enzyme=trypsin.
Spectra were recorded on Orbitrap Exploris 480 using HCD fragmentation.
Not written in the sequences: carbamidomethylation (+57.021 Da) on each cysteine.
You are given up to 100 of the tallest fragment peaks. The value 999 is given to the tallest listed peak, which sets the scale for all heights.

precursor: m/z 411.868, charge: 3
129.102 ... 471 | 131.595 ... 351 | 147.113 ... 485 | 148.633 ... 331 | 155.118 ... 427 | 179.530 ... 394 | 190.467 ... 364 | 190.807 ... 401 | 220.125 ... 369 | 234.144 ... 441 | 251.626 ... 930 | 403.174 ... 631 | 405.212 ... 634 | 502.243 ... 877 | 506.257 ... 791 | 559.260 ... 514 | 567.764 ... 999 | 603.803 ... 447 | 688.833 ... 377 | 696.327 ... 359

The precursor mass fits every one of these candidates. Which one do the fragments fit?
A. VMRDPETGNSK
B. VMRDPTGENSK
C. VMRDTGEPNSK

A, which is VMRDPETGNSK. b and y ions matched to peaks: 7 for A, 5 for B and 5 for C.

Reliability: 0.99
Peak annotations:
129.102: y1-H2O
147.113: y1
234.144: y2
251.626: b4^2
403.174: int(MRD)
405.212: y4
502.243: b4
506.257: y5
567.764: y10^2